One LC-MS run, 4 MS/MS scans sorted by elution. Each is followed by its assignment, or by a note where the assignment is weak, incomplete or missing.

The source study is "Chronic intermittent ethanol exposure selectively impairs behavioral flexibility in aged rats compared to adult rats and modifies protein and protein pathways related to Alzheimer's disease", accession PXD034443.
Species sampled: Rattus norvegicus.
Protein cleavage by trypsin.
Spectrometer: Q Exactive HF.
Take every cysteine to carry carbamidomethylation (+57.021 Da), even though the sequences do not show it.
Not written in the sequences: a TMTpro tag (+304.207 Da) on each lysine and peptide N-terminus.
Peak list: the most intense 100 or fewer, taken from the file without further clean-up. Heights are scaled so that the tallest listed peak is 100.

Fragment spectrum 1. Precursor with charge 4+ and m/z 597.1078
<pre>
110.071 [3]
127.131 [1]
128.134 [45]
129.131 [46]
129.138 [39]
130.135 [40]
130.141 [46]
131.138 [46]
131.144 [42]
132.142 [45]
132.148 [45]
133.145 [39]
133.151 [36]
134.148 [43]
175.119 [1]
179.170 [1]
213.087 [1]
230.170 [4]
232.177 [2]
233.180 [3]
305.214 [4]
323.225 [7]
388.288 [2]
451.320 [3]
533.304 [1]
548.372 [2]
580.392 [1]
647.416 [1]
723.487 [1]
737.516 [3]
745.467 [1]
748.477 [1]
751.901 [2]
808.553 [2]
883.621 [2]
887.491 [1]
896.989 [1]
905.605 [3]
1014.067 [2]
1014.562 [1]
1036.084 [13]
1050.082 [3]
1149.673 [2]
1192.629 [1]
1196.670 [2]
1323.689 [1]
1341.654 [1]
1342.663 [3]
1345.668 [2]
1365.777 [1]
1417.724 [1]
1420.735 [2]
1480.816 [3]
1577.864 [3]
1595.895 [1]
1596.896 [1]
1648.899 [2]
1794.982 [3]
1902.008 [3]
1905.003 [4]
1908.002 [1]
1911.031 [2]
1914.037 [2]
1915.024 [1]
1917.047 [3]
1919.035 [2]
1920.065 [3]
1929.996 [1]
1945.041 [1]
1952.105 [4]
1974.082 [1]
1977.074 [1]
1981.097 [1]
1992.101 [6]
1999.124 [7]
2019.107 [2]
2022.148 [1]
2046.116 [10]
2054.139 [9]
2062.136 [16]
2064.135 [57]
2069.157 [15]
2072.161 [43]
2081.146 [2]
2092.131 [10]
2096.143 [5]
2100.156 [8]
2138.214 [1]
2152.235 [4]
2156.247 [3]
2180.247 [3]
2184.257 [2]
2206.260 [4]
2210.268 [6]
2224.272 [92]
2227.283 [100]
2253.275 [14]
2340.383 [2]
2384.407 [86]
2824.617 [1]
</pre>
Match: KAPTTEEDKK with a sodium ion in place of a proton (+21.982 Da) (unlocalised) [40%]
Measured neutral mass: 2384.402 Da
Peaks accounted for:
127.131: tag reporter
128.134: tag reporter
129.131: tag reporter
129.138: tag reporter
130.135: tag reporter
130.141: tag reporter
131.138: tag reporter
131.144: tag reporter
132.142: tag reporter
132.148: tag reporter
133.145: tag reporter
133.151: tag reporter
134.148: tag reporter
305.214: tag ion
451.320: y1
737.516: b1
751.901: b8(2+)
808.553: b2
883.621: y2
905.605: b3
1149.673: y4
1365.777: b7
1480.816: y7
1577.864: y8
1648.899: y9

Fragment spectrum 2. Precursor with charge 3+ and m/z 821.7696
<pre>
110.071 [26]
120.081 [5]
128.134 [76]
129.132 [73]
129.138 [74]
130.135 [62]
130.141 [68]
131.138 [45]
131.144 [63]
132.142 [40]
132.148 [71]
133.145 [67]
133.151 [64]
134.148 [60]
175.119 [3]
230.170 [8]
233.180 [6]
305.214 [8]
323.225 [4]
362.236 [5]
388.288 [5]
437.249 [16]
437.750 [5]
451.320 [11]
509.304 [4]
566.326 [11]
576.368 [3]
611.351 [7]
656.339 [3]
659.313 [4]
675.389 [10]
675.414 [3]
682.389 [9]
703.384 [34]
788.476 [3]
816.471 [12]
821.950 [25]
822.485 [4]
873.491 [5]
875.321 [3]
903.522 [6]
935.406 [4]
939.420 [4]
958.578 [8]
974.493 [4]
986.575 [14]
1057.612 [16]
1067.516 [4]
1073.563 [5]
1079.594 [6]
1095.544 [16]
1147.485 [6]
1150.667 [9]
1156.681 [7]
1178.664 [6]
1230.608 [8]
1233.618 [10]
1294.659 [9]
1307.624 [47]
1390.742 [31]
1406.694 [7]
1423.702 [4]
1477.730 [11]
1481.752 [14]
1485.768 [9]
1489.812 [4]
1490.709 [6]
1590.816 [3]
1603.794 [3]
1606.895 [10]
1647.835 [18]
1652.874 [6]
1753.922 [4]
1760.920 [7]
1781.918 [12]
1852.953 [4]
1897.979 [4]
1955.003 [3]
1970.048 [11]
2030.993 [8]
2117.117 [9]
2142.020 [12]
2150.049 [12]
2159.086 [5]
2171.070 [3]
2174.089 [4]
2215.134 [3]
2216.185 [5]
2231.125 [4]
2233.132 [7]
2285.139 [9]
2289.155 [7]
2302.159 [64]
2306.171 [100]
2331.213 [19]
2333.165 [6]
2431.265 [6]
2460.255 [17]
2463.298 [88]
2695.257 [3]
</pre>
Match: GFGHIGIAVPDVYEACK, carrying a sodium ion in place of a proton (+21.982 Da) at an undetermined site [90%]
Measured neutral mass: 2462.287 Da
Peaks accounted for:
110.071: immonium H
120.081: immonium F
128.134: tag reporter
129.132: tag reporter
129.138: tag reporter
130.135: tag reporter
130.141: tag reporter
131.138: tag reporter
131.144: tag reporter
132.142: tag reporter
132.148: tag reporter
133.145: tag reporter
133.151: tag reporter
134.148: tag reporter
305.214: tag ion
362.236: b1
437.249: b6(2+)
437.750: b6(2+) iso1
451.320: y1
509.304: b2
566.326: b3
611.351: y2
675.389: a4
682.389: y3
703.384: b4
788.476: a5
816.471: b5
873.491: b6
958.578: a7
974.493: y5
986.575: b7
1057.612: b8
1073.563: y6
1156.681: b9
1307.624: y8
1390.742: b11
1406.694: y9
1477.730: y10
1489.812: b12
1590.816: y11
1647.835: y12
1652.874: b13
1753.922: a14
1760.920: y13
1781.918: b14
1852.953: b15
1897.979: y14
1955.003: y15
2463.298: precursor

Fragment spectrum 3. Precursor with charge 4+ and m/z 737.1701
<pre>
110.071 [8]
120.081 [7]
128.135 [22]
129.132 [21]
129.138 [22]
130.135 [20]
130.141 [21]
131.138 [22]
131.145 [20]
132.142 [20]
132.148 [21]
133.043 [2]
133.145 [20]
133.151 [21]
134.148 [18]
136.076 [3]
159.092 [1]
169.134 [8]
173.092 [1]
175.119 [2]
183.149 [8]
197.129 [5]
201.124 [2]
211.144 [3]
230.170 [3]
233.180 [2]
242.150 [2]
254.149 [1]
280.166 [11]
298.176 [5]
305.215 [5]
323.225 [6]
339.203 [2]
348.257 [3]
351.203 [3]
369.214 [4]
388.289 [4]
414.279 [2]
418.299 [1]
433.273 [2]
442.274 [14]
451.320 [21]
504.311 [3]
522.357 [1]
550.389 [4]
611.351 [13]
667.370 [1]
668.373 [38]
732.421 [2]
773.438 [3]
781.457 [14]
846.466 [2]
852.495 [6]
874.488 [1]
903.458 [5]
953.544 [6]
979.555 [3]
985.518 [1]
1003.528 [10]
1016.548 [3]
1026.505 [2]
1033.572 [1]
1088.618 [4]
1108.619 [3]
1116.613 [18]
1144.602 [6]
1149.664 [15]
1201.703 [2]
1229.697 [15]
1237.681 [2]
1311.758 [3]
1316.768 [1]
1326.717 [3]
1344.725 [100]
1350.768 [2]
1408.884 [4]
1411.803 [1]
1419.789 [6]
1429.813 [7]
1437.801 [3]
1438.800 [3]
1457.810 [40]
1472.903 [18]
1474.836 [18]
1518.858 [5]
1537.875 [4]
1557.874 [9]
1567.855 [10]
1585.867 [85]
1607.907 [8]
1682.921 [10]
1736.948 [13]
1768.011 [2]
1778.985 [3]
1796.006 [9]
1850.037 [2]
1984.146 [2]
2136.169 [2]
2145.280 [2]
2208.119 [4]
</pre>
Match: HPPHTELLDLQPLPVTALGCK at M+1 [99%]
Calculated mass: 2943.6501 Da
Bond coverage: 17 of 20
Measured neutral mass: 2944.651 Da (M+1 peak)
Residues whose order the peaks leave open: P2-H4, P14-V15
Peaks accounted for:
110.071: immonium H
128.135: tag reporter
129.132: tag reporter
129.138: tag reporter
130.135: tag reporter
130.141: tag reporter
131.138: tag reporter
131.145: tag reporter
132.142: tag reporter
132.148: tag reporter
133.043: immonium C(cam)
133.145: tag reporter
133.151: tag reporter
134.148: tag reporter
169.134: int. PV-CO
173.092: int. TA
183.149: int. PL-CO
197.129: int. PV
201.124: int. VT
211.144: int. PL
242.150: int. LQ
280.166: int. PVT-H2O
298.176: int. PVT
305.215: tag ion
339.203: int. LQP
369.214: int. PVTA
414.279: a1
442.274: b1
451.320: y1
611.351: y2
668.373: y3
732.421: precursor-H2O(4+)
773.438: b4
781.457: y4
852.495: y5
874.488: b5
953.544: y6
985.518: b6-H2O
1003.528: b6
1088.618: a7
1116.613: b7
1149.664: y8
1201.703: a8
1229.697: b8
1326.717: b9-H2O
1344.725: b9
1429.813: a10
1457.810: b10
1557.874: a11
1567.855: b11-H2O
1585.867: b11
1682.921: b12
1768.011: a13
1778.985: b13-NH3
1796.006: b13

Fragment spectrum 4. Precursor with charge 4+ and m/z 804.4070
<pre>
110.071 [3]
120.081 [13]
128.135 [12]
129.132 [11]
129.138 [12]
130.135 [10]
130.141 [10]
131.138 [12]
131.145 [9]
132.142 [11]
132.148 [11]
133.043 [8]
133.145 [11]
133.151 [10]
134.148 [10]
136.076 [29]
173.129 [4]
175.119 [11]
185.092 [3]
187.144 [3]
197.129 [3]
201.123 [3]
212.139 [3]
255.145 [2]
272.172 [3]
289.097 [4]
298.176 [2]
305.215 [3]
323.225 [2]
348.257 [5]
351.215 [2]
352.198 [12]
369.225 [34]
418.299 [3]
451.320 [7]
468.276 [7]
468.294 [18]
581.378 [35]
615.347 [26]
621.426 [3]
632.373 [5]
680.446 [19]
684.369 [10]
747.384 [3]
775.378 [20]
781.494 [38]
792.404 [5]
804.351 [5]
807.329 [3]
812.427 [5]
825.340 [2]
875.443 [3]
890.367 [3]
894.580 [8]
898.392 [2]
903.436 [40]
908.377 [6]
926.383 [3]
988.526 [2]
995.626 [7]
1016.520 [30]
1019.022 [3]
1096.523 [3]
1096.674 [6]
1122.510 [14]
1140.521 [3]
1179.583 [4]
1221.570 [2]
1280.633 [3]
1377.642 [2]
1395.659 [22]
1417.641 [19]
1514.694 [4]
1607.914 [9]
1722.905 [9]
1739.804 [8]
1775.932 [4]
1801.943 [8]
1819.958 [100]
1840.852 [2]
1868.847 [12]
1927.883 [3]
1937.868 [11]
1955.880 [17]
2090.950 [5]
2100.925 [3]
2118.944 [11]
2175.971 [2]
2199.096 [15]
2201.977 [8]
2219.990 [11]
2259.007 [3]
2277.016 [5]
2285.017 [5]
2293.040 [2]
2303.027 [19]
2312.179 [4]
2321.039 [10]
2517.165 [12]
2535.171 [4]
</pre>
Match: YFCQLYTDPPQESYTTITVLVPPR with a sodium ion in place of a proton (+21.982 Da); the site is not settled [90%]
Measured neutral mass: 3213.599 Da
Peaks accounted for:
120.081: immonium F
128.135: tag reporter
129.132: tag reporter
129.138: tag reporter
130.135: tag reporter
130.141: tag reporter
131.138: tag reporter
131.145: tag reporter
132.142: tag reporter
132.148: tag reporter
133.043: immonium C(cam)
133.145: tag reporter
133.151: tag reporter
134.148: tag reporter
136.076: immonium Y
173.129: int. TV-CO
175.119: y1
197.129: int. VP
201.123: int. TV
255.145: y2-NH3
272.172: y2
289.097: int. CQ
305.215: tag ion
351.215: y3-H2O
352.198: y3-NH3
369.225: y3
468.276: b1
468.294: y4
581.378: y5
615.347: b2
680.446: y6
747.384: a3
775.378: b3
781.494: y7
875.443: a4
894.580: y8
903.436: b4
988.526: a5
995.626: y9
1016.520: b5
1096.674: y10
1179.583: b6
1280.633: b7
1377.642: b8-H2O
1395.659: b8
1722.905: y15
1801.943: y16-H2O
1819.958: y16
1840.852: a12
1868.847: b12
1927.883: a13
1937.868: b13-H2O
1955.880: b13
2090.950: a14
2100.925: b14-H2O
2118.944: b14
2199.096: y19
2201.977: b15-H2O
2219.990: b15
2293.040: a16
2303.027: b16-H2O
2312.179: y20
2321.039: b16
2517.165: b18-H2O
2535.171: b18